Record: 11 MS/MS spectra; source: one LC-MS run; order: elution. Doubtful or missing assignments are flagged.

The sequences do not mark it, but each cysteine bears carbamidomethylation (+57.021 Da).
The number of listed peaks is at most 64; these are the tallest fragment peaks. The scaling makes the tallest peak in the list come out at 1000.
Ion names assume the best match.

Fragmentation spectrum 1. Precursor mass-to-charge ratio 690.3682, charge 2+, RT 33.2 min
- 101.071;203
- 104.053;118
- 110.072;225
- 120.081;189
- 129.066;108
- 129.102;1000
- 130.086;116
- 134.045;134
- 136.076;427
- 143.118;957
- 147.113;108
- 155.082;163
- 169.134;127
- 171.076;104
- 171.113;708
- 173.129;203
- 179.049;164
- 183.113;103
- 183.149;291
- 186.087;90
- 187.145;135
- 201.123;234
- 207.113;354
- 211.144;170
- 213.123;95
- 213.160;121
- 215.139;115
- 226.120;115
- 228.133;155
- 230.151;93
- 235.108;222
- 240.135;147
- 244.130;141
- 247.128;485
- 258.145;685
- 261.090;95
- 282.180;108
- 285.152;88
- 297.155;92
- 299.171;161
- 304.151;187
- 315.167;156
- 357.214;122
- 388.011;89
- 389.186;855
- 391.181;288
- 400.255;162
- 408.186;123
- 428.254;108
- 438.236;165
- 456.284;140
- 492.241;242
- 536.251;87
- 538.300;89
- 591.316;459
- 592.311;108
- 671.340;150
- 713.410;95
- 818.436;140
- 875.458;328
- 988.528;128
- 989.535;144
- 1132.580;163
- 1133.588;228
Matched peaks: 134.045 y1+, 247.128 y2+, 304.151 y3+, 391.181 y4+, 235.108 b2+, 492.241 b4+, 591.316 b5+, 818.436 b7+, 875.458 b8+, 438.236 b8++, 988.528 b9+, 538.300 b10++, 1132.580 b11+, 671.340 y7-H2O+, 207.113 a2+, 240.135 internal GIS-H2O, 258.145 internal GIS, 299.171 internal QGI, 315.167 internal GISG, 357.214 internal KEV, 456.284 internal KEVV, 101.071 imm. Q, 136.076 imm. Y, 989.535 b9+ isotope, 1133.588 b11+ isotope
Possible peptides:
* AYKEVVQGISGLD isolated at M+1: 99%
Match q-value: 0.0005 | Source protein: HPt domain-containing protein (ANACAC_00846, B0MBB9) | Protein's organism: Anaerostipes caccae

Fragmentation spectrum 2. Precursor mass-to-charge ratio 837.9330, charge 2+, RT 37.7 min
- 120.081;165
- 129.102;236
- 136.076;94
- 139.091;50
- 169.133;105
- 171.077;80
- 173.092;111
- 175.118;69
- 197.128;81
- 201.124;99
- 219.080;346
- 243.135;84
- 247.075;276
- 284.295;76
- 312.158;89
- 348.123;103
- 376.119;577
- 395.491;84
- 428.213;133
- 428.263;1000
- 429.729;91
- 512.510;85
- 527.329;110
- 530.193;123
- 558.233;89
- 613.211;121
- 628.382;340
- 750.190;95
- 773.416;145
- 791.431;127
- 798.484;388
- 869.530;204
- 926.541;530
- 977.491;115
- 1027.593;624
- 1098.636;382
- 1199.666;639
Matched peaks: 175.118 y1+, 428.263 y4+, 527.329 y5+, 628.382 y6+, 798.484 y8+, 869.530 y9+, 926.541 y10+, 1027.593 y11+, 1098.636 y12+, 1199.666 y13+, 247.075 b2+, 376.119 b3+, 558.233 b5-H2O+, 219.080 a2+, 348.123 a3+, 169.133 internal VP-CO, 173.092 internal TA, 197.128 internal VP, 201.124 internal VT
Possible peptides:
* DMEVTATGAGITVPVGR isolated at M+1: 99%
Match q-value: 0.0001 | Source protein: ATP synthase subunit beta (atpD, B0MJ77) | Protein's organism: Anaerostipes caccae

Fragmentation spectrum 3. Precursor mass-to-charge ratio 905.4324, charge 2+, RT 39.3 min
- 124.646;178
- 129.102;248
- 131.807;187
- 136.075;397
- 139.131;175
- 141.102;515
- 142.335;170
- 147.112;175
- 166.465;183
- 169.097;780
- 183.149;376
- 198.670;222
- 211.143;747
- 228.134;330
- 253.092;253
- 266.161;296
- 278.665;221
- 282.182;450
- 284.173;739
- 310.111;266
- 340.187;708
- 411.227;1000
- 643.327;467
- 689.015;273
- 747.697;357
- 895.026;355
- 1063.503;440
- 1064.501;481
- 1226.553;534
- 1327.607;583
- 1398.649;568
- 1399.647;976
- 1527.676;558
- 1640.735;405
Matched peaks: 147.112 y1+, 284.173 y2+, 643.327 y5+, 1063.503 y8+, 1226.553 y9+, 1327.607 y10+, 1398.649 y11+, 1527.676 y12+, 1640.735 y13+, 169.097 b2+, 282.182 b3+, 411.227 b4+, 129.102 y1-H2O+, 266.161 y2-H2O+, 141.102 a2+, 183.149 internal PL-CO, 211.143 internal PL, 253.092 internal DH, 340.187 internal PLE, 136.075 imm. Y, 1064.501 y8+ isotope, 1399.647 y11+ isotope
Possible peptides:
* APLEATYEQYMLDHK isolated at M+1: 99%
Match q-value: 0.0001 | Source protein: Phosphoribosylformylglycinamidine synthase (ANACAC_00434, B0MA60) | Protein's organism: Anaerostipes caccae

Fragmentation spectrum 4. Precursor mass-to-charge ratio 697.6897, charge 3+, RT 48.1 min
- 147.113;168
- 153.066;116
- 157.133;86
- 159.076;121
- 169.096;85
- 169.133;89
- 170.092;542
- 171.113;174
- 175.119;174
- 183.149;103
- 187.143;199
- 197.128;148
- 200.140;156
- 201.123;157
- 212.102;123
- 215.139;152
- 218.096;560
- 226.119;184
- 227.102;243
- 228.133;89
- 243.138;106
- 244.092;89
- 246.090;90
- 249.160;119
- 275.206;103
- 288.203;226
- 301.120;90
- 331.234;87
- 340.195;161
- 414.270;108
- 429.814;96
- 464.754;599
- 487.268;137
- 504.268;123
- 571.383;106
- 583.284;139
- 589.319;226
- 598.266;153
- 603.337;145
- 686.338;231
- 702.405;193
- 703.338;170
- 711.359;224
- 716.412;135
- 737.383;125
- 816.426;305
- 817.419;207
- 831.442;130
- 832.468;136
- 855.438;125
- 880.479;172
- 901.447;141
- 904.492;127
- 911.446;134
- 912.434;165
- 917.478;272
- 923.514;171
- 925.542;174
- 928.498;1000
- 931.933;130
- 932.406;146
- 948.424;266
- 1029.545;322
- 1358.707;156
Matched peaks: 147.113 y1+, 331.234 y3+, 589.319 y5+, 702.405 y6+, 831.442 y7+, 928.498 y8+, 464.754 y8++, 1029.545 y9+, 1358.707 y12+, 246.090 b2+, 948.424 b8+, 200.140 y2-H2O+, 201.123 y2-NH3+, 218.096 a2+, 340.195 internal PNK, 487.268 internal PNKF, 703.338 internal PNKFSE, 711.359 internal PEIEEL
Possible peptides:
* NMPNKFSEITPEIEELAK isolated at M+1: 99%
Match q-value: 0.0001 | Source protein: Citrate synthase (ANACAC_00131, B0M9K8) | Protein's organism: Anaerostipes caccae

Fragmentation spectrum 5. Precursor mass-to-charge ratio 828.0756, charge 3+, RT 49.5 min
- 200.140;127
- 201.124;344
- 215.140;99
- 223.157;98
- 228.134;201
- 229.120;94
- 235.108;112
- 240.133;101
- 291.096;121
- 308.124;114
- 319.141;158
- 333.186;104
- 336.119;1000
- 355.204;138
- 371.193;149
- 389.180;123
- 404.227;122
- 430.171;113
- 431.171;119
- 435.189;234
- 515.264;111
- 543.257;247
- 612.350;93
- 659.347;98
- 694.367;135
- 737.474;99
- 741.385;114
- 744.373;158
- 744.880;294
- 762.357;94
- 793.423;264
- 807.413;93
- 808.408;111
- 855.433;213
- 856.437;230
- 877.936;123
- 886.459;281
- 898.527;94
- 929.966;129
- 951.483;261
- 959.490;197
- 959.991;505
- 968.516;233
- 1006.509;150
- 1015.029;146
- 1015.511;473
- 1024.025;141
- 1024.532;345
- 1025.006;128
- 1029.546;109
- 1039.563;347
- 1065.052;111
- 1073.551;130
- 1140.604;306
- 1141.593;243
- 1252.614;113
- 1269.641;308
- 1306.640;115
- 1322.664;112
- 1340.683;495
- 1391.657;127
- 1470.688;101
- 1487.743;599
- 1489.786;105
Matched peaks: 355.204 y3+, 612.350 y5+, 741.385 y6+, 371.193 y6++, 855.433 y7+, 968.516 y8+, 1039.563 y9+, 1140.604 y10+, 1269.641 y11+, 1340.683 y12+, 1487.743 y13+, 744.373 y13++, 886.459 y16++, 959.991 y17++, 1024.025 y18++, 1073.551 y19++, 336.119 b3+, 435.189 b4+, 200.140 y2-H2O+, 201.124 y2-NH3+, 951.483 y8-NH3+, 1252.614 y11-NH3+, 1322.664 y12-H2O+, 877.936 y16-NH3++, 1015.029 y18-H2O++, 1015.511 y18-NH3++, 1065.052 y19-NH3++, 308.124 a3+, 228.134 internal VQ, 319.141 internal FGN, 744.880 y13++ isotope, 856.437 y7+ isotope, 1024.532 y18++ isotope
Possible peptides:
* DGYVQFGNIFAETALNEKEHAK isolated at M+1: 99%
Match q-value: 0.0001 | Source protein: Rubrerythrin (ANACAC_02855, B0MH93) | Protein's organism: Anaerostipes caccae

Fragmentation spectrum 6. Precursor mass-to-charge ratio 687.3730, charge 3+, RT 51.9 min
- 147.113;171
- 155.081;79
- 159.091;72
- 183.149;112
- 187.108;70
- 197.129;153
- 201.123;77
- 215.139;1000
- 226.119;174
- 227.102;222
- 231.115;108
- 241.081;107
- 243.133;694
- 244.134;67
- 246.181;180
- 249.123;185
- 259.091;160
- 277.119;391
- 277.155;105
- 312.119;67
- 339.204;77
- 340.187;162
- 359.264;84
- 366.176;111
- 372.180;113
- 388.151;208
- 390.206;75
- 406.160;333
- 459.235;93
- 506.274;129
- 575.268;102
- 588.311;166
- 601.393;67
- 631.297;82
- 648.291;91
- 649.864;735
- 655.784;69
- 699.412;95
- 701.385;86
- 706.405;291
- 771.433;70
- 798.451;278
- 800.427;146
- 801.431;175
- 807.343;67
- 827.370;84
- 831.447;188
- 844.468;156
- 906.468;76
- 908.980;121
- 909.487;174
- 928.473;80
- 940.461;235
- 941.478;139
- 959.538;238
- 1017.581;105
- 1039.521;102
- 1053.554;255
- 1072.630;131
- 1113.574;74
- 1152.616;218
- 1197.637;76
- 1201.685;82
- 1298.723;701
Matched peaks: 147.113 y1+, 246.181 y2+, 359.264 y3+, 601.393 y5+, 831.447 y7+, 959.538 y8+, 1072.630 y9+, 1201.685 y10+, 1298.723 y11+, 649.864 y11++, 706.405 y12++, 844.468 y14++, 908.980 y15++, 243.133 b2+, 372.180 b3+, 648.291 b5+, 215.139 a2+, 227.102 internal PE, 241.081 internal EE-H2O, 249.123 internal EF-CO, 259.091 internal EE, 277.119 internal EF, 340.187 internal ELP, 388.151 internal EEF-H2O, 406.160 internal EEF, 909.487 y15++ isotope
Possible peptides:
* LEEFELPEIKDDEILVK isolated at M+1: 99%
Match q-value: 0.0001 | Source protein: GroES-like protein (ANACAC_00867, B0MBE0) | Protein's organism: Anaerostipes caccae

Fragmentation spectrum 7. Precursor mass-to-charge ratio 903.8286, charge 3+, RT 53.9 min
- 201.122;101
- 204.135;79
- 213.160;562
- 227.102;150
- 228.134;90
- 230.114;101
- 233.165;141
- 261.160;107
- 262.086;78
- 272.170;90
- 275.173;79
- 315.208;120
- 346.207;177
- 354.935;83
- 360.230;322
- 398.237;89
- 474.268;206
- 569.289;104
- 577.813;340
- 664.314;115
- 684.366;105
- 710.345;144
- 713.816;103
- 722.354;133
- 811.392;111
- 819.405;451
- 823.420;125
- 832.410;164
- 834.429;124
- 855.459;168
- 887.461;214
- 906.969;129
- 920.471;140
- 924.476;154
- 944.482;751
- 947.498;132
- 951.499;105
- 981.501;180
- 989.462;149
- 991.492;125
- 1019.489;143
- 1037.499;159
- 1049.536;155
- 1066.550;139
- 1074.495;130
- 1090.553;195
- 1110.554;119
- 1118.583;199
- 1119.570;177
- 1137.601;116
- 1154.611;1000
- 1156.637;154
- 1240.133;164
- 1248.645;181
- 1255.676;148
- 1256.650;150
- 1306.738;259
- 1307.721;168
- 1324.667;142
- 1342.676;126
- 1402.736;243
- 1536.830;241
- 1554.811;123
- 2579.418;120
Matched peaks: 204.135 y2+, 275.173 y3+, 346.207 y4+, 474.268 y5+, 887.461 y9+, 944.482 y10+, 1154.611 y12+, 577.813 y12++, 1255.676 y13+, 1402.736 y14+, 855.459 y17++, 1118.583 y22++, 1248.645 y24++, 213.160 b2+, 360.230 b3+, 1306.738 b12+, 1137.601 y12-NH3+, 1554.811 y16-H2O+, 1240.133 y24-NH3++, 684.366 b6-NH3+, 1536.830 b14-H2O+, 228.134 internal LN, 233.165 internal LF-CO, 261.160 internal LF
Possible peptides:
* VLFLNNAINHGIFTPIGGEQVQAAGK isolated at M+1: 99%
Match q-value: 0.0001 | Source protein: Mannitol-specific phosphotransferase enzyme IIA component (mtlA, B0MBD8) | Protein's organism: Anaerostipes caccae

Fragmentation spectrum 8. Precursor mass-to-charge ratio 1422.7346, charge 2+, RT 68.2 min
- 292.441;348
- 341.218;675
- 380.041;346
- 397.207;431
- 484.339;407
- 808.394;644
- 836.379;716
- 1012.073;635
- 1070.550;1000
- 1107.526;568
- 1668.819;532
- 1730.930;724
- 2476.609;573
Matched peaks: 341.218 y3+, 1070.550 y10+, 836.379 b7+, 397.207 internal PLAD
Possible peptides:
* YPLADFEITPDIAIVDPALAETM(ox)PPK isolated at M+1: 55%
* something unlisted: 45%

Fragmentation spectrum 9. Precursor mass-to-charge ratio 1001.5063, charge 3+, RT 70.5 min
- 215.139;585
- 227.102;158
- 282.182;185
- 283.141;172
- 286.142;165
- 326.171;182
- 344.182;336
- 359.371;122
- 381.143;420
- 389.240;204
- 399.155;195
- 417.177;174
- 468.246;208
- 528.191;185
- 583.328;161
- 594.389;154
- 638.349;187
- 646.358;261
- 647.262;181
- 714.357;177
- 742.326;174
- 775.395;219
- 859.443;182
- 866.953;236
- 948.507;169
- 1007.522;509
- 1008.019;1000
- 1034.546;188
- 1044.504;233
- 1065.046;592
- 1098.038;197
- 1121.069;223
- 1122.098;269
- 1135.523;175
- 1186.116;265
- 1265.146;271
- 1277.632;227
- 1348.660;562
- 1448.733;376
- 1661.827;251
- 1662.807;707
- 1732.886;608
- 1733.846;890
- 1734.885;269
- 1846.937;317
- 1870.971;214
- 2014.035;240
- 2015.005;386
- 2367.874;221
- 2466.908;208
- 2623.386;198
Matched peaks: 389.240 y3+, 646.358 y5+, 775.395 y6+, 1034.546 y8+, 1277.632 y10+, 1348.660 y11+, 1661.827 y14+, 1732.886 y15+, 2014.035 y18+, 1007.522 y18++, 1121.069 y20++, 215.139 b2+, 344.182 b3+, 326.171 b3-H2O+, 742.326 b7-H2O+, 282.182 internal PAI, 283.141 internal NPA, 286.142 internal ADV, 468.246 internal PAIAD, 1008.019 y18++ isotope
Possible peptides:
* TIEEGTELNPAIADVVANEMKEWALEK isolated at M+2: 60%
* TIEEGTELN(deam)PAIADVVANEMKEWALEK isolated at M+1: 25%
Source protein: Glutamate--ammonia ligase, catalytic domain protein (glnA, B0MIV8) | Protein's organism: Anaerostipes caccae

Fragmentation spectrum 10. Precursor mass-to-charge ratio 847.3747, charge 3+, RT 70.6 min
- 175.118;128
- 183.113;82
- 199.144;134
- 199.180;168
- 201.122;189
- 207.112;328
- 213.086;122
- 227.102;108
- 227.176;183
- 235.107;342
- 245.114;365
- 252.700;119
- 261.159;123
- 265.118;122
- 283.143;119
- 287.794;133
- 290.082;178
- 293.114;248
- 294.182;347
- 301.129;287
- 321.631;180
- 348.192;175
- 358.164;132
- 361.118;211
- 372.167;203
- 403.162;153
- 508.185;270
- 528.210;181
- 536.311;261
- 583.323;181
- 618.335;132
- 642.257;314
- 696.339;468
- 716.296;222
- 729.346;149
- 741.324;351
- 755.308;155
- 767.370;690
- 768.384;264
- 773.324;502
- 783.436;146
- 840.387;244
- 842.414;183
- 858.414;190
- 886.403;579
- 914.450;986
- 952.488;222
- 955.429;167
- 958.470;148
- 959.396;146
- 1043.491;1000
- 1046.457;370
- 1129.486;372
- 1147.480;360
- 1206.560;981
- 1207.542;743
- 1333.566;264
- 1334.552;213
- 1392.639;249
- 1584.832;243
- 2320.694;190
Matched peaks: 294.182 y2+, 536.311 y4+, 696.339 y5+, 767.370 y6+, 914.450 y7+, 1043.491 y8+, 1206.560 y9+, 1392.639 y10+, 301.129 b2+, 372.167 b3+, 716.296 b6+, 773.324 b7+, 886.403 b8+, 1147.480 b10+, 1333.566 b11+, 755.308 b7-H2O+, 1129.486 b10-H2O+, 858.414 a8+, 261.159 internal IF, 265.118 internal YE-CO, 290.082 internal CE, 293.114 internal YE, 361.118 internal ACE, 508.185 internal EFAC
Possible peptides:
* YHATNEGLCTWYEFACEIFK isolated at M+1: 99%
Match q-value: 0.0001 | Source protein: dTDP-4-dehydrorhamnose reductase (rfbD, B0MHD2) | Protein's organism: Anaerostipes caccae

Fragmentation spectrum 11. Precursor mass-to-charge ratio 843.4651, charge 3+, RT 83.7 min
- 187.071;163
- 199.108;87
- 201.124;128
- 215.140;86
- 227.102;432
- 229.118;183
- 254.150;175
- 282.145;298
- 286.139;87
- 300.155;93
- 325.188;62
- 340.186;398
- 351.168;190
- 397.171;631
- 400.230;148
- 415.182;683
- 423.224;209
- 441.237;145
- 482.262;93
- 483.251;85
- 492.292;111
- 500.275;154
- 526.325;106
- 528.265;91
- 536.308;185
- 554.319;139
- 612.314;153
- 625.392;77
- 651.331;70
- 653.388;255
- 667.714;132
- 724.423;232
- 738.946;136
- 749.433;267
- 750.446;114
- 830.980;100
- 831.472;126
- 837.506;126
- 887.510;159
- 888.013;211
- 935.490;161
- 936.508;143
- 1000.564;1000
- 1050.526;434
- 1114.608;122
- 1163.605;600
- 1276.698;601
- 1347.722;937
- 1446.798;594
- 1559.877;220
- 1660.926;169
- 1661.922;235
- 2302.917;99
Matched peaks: 492.292 y4+, 749.433 y6+, 935.490 y8+, 1050.526 y9+, 1163.605 y10+, 1276.698 y11+, 1347.722 y12+, 1446.798 y13+, 1559.877 y14+, 1660.926 y15+, 887.510 y16++, 1000.564 y18++, 1114.608 y20++, 187.071 b2+, 300.155 b3+, 415.182 b4+, 528.265 b5+, 282.145 b3-H2O+, 397.171 b4-H2O+, 199.108 internal PE-CO, 201.124 internal LD-CO, 215.140 internal IT, 227.102 internal PE, 229.118 internal LD, 286.139 internal GLD, 340.186 internal IPE, 441.237 internal PEIT, 554.319 internal PEITL, 653.388 internal PEITLV, 888.013 y16++ isotope, 1661.922 y15+ isotope
Possible peptides:
* EGLDIPEITLVAILDADKEGFLR isolated at M+1: 99%
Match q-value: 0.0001 | Source protein: UvrABC system protein B (uvrB, B0MH30) | Protein's organism: Anaerostipes caccae

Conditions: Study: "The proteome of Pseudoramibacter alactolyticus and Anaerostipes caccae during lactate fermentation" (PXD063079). The study covers Anaerostipes caccae and Pseudoramibacter alactolyticus. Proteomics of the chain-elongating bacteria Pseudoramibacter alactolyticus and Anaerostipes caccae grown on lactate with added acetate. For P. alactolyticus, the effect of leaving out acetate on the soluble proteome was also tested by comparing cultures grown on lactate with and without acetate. Sample details: material: cells; time: mid-exponential phase. Proteolysis: trypsin. MS2 spectra: HCD, acquired on Q Exactive.